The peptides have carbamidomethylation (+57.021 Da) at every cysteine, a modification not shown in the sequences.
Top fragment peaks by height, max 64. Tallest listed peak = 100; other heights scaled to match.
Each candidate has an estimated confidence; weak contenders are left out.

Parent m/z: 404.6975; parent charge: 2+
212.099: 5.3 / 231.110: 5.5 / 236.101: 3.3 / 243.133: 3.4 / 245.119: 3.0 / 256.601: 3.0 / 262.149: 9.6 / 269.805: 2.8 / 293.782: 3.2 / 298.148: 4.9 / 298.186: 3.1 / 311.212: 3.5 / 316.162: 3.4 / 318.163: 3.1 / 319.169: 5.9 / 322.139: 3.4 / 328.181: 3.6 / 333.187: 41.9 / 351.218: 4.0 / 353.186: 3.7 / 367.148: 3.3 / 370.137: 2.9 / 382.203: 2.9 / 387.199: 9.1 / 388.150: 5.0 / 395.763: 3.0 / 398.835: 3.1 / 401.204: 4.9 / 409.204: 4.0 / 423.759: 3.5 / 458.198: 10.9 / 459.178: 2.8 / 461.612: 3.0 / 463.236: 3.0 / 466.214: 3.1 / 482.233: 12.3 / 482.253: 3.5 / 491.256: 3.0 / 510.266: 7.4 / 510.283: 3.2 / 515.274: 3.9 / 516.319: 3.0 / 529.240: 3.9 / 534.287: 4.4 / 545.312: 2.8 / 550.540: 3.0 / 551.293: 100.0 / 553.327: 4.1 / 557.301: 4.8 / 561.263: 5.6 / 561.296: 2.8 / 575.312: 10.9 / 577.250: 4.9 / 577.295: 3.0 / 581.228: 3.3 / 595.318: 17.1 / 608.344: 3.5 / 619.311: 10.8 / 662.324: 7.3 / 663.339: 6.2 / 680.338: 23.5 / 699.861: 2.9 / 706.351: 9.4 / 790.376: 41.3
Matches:
* QEFAASR - 0.95
Modifications: none; Molecular formula: C34H53N11O12; Share of listed intensity explained: 43%; Bond coverage: 4 of 6
Fragment annotation: y2 = 262.149 | y3 = 333.187 | y5 = 551.293 | y6 = 680.338 | y3-NH3 = 316.162 | y4-NH3 = 387.199 | y6-H2O = 662.324 | b3-NH3 = 388.150 | b4-H2O = 458.198 | b5-H2O = 529.240

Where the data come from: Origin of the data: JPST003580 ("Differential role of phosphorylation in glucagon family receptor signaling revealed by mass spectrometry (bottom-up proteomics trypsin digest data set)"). The sample was taken from Homo sapiens. Recorded for this sample: strain: FreeStyle 293-F; material: cells; treatment: biotinylated GCGR agonist; dose: 1 µM; time: 10 min. The digestion used trypsin.